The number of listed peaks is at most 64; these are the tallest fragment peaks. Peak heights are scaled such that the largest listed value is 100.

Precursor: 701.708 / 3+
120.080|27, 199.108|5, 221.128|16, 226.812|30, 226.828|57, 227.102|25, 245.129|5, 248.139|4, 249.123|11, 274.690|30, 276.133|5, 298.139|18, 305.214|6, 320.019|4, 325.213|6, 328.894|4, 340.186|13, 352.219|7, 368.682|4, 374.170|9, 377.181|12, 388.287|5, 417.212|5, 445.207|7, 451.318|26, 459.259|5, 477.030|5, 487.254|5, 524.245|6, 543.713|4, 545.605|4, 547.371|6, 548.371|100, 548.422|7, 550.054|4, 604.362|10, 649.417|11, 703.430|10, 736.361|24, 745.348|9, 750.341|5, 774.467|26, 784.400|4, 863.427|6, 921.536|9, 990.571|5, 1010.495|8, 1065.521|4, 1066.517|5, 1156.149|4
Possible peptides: {"TFQFPEIFPEAFTPK(tmtpro)": "almost certain, 99%"}
Mods: a TMTpro tag on K15
Theoretical neutral mass: 2102.1049 Da
Share of listed intensity explained: 59%
Observed mass: 2102.102 Da
Fragment matches:
120.080|27 [immonium F], 199.108|5 [int. TP], 221.128|16 [a2+], 226.812|30 [unknown], 226.828|57 [unknown], 227.102|25 [int. PE], 245.129|5 [int. FP], 248.139|4 [int. FQ-CO], 249.123|11 [b2+], 274.690|30 [y2++], 276.133|5 [int. FQ], 298.139|18 [int. PEA], 305.214|6 [cleaved tag], 320.019|4 [unknown], 325.213|6 [y3++], 328.894|4 [unknown], 340.186|13 [int. PEI], 352.219|7 [unknown], 368.682|4 [unknown], 374.170|9 [int. FPE], 377.181|12 [b3+], 388.287|5 [unknown], 417.212|5 [int. AFTP], 445.207|7 [int. FPEA], 451.318|26 [y1+], 459.259|5 [unknown], 477.030|5 [unknown], 487.254|5 [int. FPEI], 524.245|6 [b4+], 543.713|4 [unknown], 545.605|4 [unknown], 547.371|6 [unknown], 548.371|100 [y2+], 548.422|7 [unknown], 550.054|4 [unknown], 604.362|10 [unknown], 649.417|11 [y3+], 703.430|10 [unknown], 736.361|24 [unknown], 745.348|9 [unknown], 750.341|5 [b6+], 774.467|26 [unknown], 784.400|4 [unknown], 863.427|6 [b7+], 921.536|9 [unknown], 990.571|5 [unknown], 1010.495|8 [b8+], 1065.521|4 [unknown], 1066.517|5 [unknown], 1156.149|4 [unknown]

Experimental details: Cleaved with trypsin. Instrument: Orbitrap Fusion Lumos.